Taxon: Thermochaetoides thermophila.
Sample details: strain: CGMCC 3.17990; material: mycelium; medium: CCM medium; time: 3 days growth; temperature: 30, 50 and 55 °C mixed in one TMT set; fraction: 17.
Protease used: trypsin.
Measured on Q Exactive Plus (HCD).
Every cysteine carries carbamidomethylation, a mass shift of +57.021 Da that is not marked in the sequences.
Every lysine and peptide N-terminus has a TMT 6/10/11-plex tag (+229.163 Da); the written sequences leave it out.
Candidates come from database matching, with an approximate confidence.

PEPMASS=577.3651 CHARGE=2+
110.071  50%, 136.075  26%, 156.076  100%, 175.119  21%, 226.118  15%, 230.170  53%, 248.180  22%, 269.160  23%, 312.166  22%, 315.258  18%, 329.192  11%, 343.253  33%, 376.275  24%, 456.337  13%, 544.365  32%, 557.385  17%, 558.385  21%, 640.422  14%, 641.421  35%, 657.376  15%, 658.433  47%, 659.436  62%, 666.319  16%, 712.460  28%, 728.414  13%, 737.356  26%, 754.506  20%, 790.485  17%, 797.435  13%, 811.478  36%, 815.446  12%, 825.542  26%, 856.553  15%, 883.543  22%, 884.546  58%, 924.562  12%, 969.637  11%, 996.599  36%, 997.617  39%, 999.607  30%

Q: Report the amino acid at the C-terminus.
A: The residue is arginine (R).

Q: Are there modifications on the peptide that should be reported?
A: No.

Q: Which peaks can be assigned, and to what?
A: 230.170 = tag ion, 811.478 = y9, 641.421 = b5, 343.253 = b1, 825.542 = b7, 312.166 = y3-NH3, 175.119 = y1, 754.506 = b6, 315.258 = a1, 226.118 = internal APG, 329.192 = y3

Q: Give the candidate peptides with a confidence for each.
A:
- IGLGAIAPGR (prob. 99%)

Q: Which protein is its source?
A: Armadillo-like helical domain-containing protein (CTHT_0000950, G0RYX8, Chaetomium thermophilum), residues 302 to 311.

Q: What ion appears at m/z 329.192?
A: m/z 329.192 corresponds to y3, i.e. the last 3 residues (PGR), charge 1+.